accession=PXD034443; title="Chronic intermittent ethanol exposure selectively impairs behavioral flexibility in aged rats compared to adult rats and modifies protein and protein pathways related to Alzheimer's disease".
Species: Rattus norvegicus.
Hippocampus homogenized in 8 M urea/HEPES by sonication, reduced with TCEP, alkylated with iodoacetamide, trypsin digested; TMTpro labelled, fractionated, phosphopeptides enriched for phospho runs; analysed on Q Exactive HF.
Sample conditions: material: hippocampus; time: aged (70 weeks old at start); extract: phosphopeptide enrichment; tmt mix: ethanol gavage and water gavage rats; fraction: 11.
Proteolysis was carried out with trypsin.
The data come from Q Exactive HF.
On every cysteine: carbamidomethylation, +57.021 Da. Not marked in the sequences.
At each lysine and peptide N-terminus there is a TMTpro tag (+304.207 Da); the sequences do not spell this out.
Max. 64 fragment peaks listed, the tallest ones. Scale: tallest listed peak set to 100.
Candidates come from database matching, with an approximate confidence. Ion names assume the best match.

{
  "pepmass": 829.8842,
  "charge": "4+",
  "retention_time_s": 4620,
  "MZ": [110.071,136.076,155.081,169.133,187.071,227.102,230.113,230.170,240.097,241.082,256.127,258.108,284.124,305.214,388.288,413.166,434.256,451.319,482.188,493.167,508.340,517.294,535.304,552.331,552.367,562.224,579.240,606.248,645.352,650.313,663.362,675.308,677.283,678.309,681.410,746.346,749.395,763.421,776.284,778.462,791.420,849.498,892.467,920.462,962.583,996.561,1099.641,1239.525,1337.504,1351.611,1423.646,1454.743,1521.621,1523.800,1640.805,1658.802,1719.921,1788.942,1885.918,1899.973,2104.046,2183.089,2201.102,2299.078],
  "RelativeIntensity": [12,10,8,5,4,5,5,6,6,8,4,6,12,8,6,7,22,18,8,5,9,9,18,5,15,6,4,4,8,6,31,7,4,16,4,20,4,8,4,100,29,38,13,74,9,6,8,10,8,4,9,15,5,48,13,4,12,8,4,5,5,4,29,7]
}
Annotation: y1 = 451.319 | y2 = 552.367 | y3 = 681.410 | y4 = 778.462 | y5 = 849.498 | y6 = 962.583 | y7 = 1099.641 | b1 = 434.256 | b2 = 535.304 | b3 = 663.362 | b4 = 791.420 | b5 = 920.462 | y11-98 = 1523.800 | y13-98 = 1719.921 | y18-98 = 2299.078 | b2-18 = 517.294 | b3-18 = 645.352 | a4 = 763.421 | a5 = 892.467 | int(PG) = 155.081 | int(GE) = 187.071 | int(EP) = 227.102 | int(TQ) = 230.113 | int(QE-18) = 240.097 | int(QE) = 258.108 | int(EPG) = 284.124 | int(EPGE) = 413.166 | int(ES(ph)PV) = 493.167 | imm H = 110.071 | cleaved tag = 305.214
Candidates:
#1 ETQQEPGEES(ph)PVPS(ph)EEHLAPETK - almost certain
Mods: phosphorylation on S10 and phosphorylation on S14
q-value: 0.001
Observed mass: 3315.508 Da